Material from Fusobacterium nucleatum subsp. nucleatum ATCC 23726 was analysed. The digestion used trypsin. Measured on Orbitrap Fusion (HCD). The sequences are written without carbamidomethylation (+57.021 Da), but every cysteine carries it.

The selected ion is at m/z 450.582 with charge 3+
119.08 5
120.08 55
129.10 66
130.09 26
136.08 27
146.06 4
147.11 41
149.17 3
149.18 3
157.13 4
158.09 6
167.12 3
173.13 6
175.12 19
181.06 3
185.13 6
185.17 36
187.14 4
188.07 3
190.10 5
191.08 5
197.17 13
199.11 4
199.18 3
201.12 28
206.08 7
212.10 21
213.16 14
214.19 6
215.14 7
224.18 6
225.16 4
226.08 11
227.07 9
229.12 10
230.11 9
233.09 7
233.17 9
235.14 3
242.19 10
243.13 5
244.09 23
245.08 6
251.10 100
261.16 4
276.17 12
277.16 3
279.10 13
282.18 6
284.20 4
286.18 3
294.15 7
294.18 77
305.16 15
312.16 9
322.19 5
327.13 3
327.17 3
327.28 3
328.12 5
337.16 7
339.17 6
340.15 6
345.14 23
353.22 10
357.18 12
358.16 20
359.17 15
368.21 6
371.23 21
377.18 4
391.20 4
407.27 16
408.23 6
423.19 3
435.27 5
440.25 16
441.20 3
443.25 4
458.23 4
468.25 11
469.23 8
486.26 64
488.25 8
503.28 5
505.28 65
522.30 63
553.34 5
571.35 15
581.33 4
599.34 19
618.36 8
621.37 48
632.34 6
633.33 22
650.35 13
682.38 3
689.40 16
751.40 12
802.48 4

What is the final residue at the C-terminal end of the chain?
That is lysine (K).

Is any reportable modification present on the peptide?
No modification to report.

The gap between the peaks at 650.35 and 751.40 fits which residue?
The spacing of 101.05 matches threonine (T), whose residue mass is 101.05.

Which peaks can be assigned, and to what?
147.11 [y(1)] | 294.18 [y(2)] | 407.27 [y(3)] | 650.35 [y(5)] | 751.40 [y(6)] | 242.19 [b(2)] | 371.23 [b(3)] | 486.26 [b(4)] | 599.34 [b(5)] | 129.10 [y(1)-H2O] | 130.09 [y(1)-NH3] | 276.17 [y(2)-H2O] | 277.16 [y(2)-NH3] | 632.34 [y(5)-H2O] | 633.33 [y(5)-NH3] | 224.18 [b(2)-H2O] | 225.16 [b(2)-NH3] | 353.22 [b(3)-H2O] | 468.25 [b(4)-H2O] | 469.23 [b(4)-NH3] | 581.33 [b(5)-H2O] | 682.38 [b(6)-H2O] | 214.19 [a(2)] | 571.35 [a(5)] | 327.13 [TQD-H2O internal] | 340.15 [LED-H2O internal] | 345.14 [TQD internal] | 357.18 [QDI internal] | 358.16 [LED internal] | 458.23 [DITQ internal] | 120.08 [Imm-F]

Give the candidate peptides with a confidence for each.
1. KLEDITQDIFK: 99%